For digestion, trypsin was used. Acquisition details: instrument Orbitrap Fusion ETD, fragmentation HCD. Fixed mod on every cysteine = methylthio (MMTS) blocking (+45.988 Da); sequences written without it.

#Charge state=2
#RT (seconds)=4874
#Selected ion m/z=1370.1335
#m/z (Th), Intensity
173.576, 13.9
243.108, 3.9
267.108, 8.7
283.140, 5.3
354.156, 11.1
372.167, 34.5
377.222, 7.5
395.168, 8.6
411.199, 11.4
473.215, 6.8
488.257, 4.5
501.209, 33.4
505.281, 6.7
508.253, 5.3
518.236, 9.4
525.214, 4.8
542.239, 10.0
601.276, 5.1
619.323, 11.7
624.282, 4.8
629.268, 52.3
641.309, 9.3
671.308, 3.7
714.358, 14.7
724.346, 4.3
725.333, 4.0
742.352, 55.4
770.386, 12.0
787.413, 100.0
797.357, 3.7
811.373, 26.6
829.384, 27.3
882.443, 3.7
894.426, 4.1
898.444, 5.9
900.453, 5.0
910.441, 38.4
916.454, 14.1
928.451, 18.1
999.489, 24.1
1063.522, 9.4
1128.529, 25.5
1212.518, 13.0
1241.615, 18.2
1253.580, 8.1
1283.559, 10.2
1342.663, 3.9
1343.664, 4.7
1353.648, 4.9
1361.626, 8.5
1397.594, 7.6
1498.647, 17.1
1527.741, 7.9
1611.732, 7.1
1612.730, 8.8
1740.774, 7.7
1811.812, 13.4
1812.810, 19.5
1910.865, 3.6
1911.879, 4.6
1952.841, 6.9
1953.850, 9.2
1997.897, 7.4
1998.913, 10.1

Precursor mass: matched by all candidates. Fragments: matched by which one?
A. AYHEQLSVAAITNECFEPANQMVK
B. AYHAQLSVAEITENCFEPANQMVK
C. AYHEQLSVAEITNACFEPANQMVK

The answer is C. Matches among the b and y ions: 20 for A, 10 for B and 27 for C.

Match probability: 99%
Matched peaks: {"377.22": "y3 +MVK", "505.28": "y4 +Q", "619.32": "y5 +N", "787.41": "y7 +PA", "916.45": "y8 +E", "1063.52": "y9 +F", "1212.52": "y10 +C", "1283.56": "y11 +A", "1397.59": "y12 +N", "1498.65": "y13 +T", "1611.73": "y14 +I", "1740.77": "y15 +E", "1811.81": "y16 +A", "1910.87": "y17 +V", "1997.90": "y18 +S", "372.17": "b3 +AYH", "501.21": "b4 +E", "629.27": "b5 +Q", "742.35": "b6 +L", "829.38": "b7 +S", "928.45": "b8 +V", "999.49": "b9 +A", "1128.53": "b10 +E", "1241.62": "b11 +I", "1342.66": "b12 +T", "1527.74": "b14 +NA", "1952.84": "b17 +CFE", "488.26": "y4-NH3", "770.39": "y7-NH3", "898.44": "y8-H2O", "797.36": "y14-H2O 2+", "354.16": "b3-H2O", "724.35": "b6-H2O", "811.37": "b7-H2O", "910.44": "b8-H2O", "473.22": "a4", "601.28": "a5", "714.36": "a6", "900.45": "a8", "1361.63": "p-NH3 2+", "243.11": "internal NQ", "267.11": "internal HE", "283.14": "internal PAN", "395.17": "internal HEQ", "411.20": "internal PANQ", "508.25": "internal HEQL", "542.24": "internal PANQM", "641.31": "internal PANQMV", "1343.66": "b12 isotope", "1612.73": "y14 isotope", "1812.81": "y16 isotope", "1911.88": "y17 isotope", "1953.85": "b17 isotope", "1998.91": "y18 isotope"}